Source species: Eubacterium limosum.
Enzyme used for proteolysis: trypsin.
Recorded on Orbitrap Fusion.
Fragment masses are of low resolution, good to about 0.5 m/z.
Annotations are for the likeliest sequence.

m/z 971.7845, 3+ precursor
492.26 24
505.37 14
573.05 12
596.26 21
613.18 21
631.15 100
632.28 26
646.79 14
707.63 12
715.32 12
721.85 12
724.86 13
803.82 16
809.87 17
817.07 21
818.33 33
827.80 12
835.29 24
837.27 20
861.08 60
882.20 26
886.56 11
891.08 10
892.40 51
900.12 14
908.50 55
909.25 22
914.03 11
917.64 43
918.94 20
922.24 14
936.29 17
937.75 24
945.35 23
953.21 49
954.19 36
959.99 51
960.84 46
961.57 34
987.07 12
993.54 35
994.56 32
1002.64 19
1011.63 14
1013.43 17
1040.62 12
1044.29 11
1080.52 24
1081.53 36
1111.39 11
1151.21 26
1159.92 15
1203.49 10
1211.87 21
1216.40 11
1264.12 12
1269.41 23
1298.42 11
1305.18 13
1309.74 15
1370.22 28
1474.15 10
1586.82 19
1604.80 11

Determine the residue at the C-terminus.
Arginine [R].

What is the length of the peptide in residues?
Length: 26 residues.

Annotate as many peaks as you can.
492.26	y4
818.33	y7-NH3
835.29	y7
861.08	b15++
886.56	y16++
892.40	y8
908.50	b16-H2O++
917.64	b16++
922.24	y17++
993.54	y9
1002.64	b18-H2O++
1011.63	b18++
1080.52	y10
1211.87	b22++
1269.41	b23++
1309.74	b12-H2O
1370.22	b25++
1586.82	y14

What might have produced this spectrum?
KLQILEEC(+57.02)GANAFMDLSTGDDIDAMR
Confidence in the match: 99%
Also possible: nothing close

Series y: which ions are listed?
y4, y7, y8, y9, y10, y14, y16 and y17.

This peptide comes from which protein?
Phosphomethylpyrimidine synthase (B2M23_05585, A0AAC9QSP2), residues 82 to 107 (not unique: other genes encoding it, 1).